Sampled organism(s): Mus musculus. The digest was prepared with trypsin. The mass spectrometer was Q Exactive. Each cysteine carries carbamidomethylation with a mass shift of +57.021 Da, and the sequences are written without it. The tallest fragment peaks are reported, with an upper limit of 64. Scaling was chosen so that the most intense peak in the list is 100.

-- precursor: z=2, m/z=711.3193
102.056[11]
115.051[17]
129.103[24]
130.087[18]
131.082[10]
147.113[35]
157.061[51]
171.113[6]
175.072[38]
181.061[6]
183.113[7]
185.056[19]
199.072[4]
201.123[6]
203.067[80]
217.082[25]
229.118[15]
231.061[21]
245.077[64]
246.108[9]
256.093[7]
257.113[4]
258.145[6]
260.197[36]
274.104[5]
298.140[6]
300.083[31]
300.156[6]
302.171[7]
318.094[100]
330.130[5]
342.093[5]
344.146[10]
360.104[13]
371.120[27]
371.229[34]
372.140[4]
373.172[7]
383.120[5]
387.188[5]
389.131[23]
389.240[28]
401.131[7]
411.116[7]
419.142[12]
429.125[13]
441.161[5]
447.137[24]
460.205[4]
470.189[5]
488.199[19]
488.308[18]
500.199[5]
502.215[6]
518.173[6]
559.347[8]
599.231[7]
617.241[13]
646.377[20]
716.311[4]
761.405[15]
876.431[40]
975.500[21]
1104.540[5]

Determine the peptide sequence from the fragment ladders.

Converting the precursor at m/z 711.3193 (2+) to neutral mass gives 1420.624 Da.

y series from the C-terminal end, starting value H2O + H+ (19.018):
y1 147.113: +128.095 = K
y2 260.197: +113.084 = L/I
y3 389.240: +129.043 = E
y4 488.308: +99.068 = V
y5 559.347: +71.039 = A
y6 646.377: +87.030 = S
y7 761.405: +115.028 = D
y8 876.431: +115.026 = D
y9 975.500: +99.069 = V
y10 1104.540: +129.040 = E
End of the y ladder to MH+: 317.09 = an unassigned stretch

b series, N-terminal residue first, counted from a proton (1.007):
b2 203.067: +202.060 = possibly A + M, or D + S (order not shown)
b3 318.094: +115.027 = D
b4 447.137: +129.043 = E

What the steps support is <gap 202.060>DEVDDSAVELK; they leave the rest open. Mass does not tell L from I, so L stands for either.

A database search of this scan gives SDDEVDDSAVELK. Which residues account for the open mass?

SD weighs 202.059, for the gap of 202.060.
Its calculated mass is 1420.621 Da, and the precursor gives 1420.624.

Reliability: 0.99
Peak identities:
* 147.113 = y1
* 260.197 = y2
* 389.240 = y3
* 488.308 = y4
* 559.347 = y5
* 646.377 = y6
* 761.405 = y7
* 876.431 = y8
* 975.500 = y9
* 1104.540 = y10
* 203.067 = b2
* 318.094 = b3
* 447.137 = b4
* 129.103 = y1-18
* 130.087 = y1-17
* 371.229 = y3-18
* 185.056 = b2-18
* 300.083 = b3-18
* 429.125 = b4-18
* 175.072 = a2
* 419.142 = a4
* 171.113 = internal AV
* 201.123 = internal EV-28
* 217.082 = internal DE-28
* 229.118 = internal EV
* 231.061 = internal DD
* 245.077 = internal DE
* 256.093 = internal DSA-18
* 258.145 = internal SAV
* 274.104 = internal DSA
* 300.156 = internal AVE
* 330.130 = internal VDD
* 342.093 = internal DDE-18
* 344.146 = internal DEV
* 360.104 = internal DDE
* 373.172 = internal DSAV
* 387.188 = internal SAVE
* 389.131 = internal DDSA
* 102.056 = imm E